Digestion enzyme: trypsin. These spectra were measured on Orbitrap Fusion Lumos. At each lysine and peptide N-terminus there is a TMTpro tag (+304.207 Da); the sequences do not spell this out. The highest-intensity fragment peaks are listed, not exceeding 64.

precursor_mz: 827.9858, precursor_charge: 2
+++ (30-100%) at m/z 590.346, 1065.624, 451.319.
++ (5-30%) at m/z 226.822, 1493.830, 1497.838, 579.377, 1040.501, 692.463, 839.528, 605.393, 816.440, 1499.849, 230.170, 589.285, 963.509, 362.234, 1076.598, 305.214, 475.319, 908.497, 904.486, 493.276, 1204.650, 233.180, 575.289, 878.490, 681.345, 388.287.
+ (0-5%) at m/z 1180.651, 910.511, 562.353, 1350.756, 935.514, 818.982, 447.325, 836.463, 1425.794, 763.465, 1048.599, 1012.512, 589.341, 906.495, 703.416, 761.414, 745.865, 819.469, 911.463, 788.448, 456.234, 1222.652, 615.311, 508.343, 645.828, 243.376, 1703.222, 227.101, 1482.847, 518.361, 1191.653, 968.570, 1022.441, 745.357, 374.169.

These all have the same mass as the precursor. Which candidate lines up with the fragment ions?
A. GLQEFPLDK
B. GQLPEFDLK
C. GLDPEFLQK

Choose C, GLDPEFLQK. Ion types: b and y; matched: 5 for A, 3 for B and 14 for C.

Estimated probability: 0.99
Labelled peaks: 227.101 = internal-PE, 305.214 = cleaved tag, 362.234 = b1, 374.169 = internal-PEF, 447.325 = a2, 451.319 = y1, 475.319 = b2, 562.353 = a3, 579.377 = y2, 590.346 = b3, 615.311 = internal-PEFLQ, 692.463 = y3, 788.448 = a5, 816.440 = b5, 818.982 = prec-H2O++, 819.469 = prec-NH3++, 839.528 = y4, 935.514 = a6, 963.509 = b6, 968.570 = y5, 1048.599 = y6-NH3, 1065.624 = y6, 1076.598 = b7, 1180.651 = y7, 1204.650 = b8